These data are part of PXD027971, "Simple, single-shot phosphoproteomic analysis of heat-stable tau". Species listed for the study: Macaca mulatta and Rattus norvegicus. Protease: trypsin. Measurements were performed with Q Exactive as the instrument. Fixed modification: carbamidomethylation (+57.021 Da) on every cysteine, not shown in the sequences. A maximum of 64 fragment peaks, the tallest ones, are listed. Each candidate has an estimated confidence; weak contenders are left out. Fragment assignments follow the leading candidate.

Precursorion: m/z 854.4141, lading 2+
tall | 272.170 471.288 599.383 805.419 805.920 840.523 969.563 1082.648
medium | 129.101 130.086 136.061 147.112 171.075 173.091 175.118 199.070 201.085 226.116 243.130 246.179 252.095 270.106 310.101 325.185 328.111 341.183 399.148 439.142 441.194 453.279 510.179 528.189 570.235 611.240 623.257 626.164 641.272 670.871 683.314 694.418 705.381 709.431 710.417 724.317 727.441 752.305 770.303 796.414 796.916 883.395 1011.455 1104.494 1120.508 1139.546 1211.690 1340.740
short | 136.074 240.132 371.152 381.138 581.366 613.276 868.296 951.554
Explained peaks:
147.11 → y1 +K
246.18 → y2 +V
471.29 → y4 +PQ
599.38 → y5 +K
727.44 → y6 +Q
840.52 → y7 +I
969.56 → y8 +E
1082.65 → y9 +L
1211.69 → y10 +E
1340.74 → y11 +E
670.87 → y11^2
201.09 → b2 +AE
626.16 → b5 +S(+79.97)EE
868.30 → b7 +LE
129.10 → y1-H2O
130.09 → y1-NH3
453.28 → y4-H2O
710.42 → y6-NH3
951.55 → y8-H2O
705.38 → y12-H3PO4^2
270.11 → b3-H3PO4
399.15 → b4-H3PO4
528.19 → b5-H3PO4
641.27 → b6-H3PO4
883.40 → b8-H3PO4
1011.46 → b9-H3PO4
1139.55 → b10-H3PO4
173.09 → a2
805.42 → p-H3PO4^2
226.12 → internal PQ
243.13 → internal EL
325.19 → internal PQV
805.92 → p-H3PO4^2 M+1
Plausible peptides: {"AES(+79.97)EELEIQKPQVK": "confident"}
Elemental formula: C70H119N18O29P
Monoisotopic mass: 1706.8128 Da
Precursor error: +0.5 ppm
Bonds covered: 11 of 13
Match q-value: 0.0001
Species: Rattus norvegicus
Order taken from the database: A1-E2, P11-Q12